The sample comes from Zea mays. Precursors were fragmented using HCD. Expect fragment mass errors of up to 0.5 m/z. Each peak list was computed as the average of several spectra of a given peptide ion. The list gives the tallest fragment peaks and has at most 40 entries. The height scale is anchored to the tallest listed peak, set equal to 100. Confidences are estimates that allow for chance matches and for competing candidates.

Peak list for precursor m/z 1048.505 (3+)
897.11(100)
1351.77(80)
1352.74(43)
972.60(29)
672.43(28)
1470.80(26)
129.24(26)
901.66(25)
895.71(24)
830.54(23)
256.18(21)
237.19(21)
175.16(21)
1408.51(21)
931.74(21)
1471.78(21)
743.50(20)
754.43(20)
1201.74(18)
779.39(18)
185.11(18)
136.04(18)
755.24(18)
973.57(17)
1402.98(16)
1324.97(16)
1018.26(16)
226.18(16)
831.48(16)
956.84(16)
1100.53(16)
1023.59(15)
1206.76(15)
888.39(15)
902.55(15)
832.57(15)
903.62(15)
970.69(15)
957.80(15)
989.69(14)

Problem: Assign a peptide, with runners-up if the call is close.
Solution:
1) RTWSWDVSGFEPPQPATTQAASAPTAMPR, 99%

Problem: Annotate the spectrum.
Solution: 175.16: y(1) +R, 672.43: y(6), 743.50: y(7) +A, 830.54: y(8) +S, 901.66: y(9) +A, 972.60: y(10) +A, 1100.53: y(11) +Q, 1201.74: y(12) +T, 1470.80: y(15) +PAT, 897.11: y(18)^2 +PPQ, 1351.77: b(11), 129.24: a(1), 831.48: y(8) M+1, 902.55: y(9) M+1, 973.57: y(10) M+1, 1352.74: b(11) M+1, 1471.78: y(15) M+1